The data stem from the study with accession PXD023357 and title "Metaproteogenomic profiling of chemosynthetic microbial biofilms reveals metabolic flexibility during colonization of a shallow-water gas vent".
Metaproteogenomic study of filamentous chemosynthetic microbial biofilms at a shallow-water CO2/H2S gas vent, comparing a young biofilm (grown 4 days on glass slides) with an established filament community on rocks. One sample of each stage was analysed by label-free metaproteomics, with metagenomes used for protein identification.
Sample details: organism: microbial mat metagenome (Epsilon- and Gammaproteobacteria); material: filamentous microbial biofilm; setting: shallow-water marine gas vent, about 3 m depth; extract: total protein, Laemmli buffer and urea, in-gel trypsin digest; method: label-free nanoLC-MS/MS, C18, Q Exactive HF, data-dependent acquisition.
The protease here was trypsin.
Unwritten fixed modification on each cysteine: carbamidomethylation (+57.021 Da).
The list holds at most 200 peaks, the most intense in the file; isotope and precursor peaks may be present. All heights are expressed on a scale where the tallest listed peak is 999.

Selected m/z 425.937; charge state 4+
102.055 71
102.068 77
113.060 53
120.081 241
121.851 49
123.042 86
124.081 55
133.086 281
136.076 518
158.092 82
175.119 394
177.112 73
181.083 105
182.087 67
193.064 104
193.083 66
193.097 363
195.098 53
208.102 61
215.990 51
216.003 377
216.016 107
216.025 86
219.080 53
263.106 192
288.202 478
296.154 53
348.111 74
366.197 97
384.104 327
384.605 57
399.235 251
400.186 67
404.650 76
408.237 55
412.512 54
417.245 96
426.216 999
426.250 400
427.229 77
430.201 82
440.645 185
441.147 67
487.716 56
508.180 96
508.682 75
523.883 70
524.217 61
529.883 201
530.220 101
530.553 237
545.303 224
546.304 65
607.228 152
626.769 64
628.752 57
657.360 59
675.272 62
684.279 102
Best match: IGYDFMDYLGAELR with a calcium ion in place of two protons (+37.947 Da) (unlocalised) - about even or LGYDFMDYLGAELR and a calcium ion in place of two protons (+37.947 Da), position not fixed by the fragments - about even
Mass alone cannot separate the I and L versions.
Measured neutral mass: 1699.719 Da
Peak identities (first sequence):
102.055 imm. E
120.081 imm. F
136.076 imm. Y
158.092 y1-NH3
175.119 y1
288.202 y2
399.235 y3-H2O
417.245 y3
487.716 y8++
545.303 y5
546.304 y5 isotope
626.769 y10++
675.272 y11-H2O++
684.279 y11++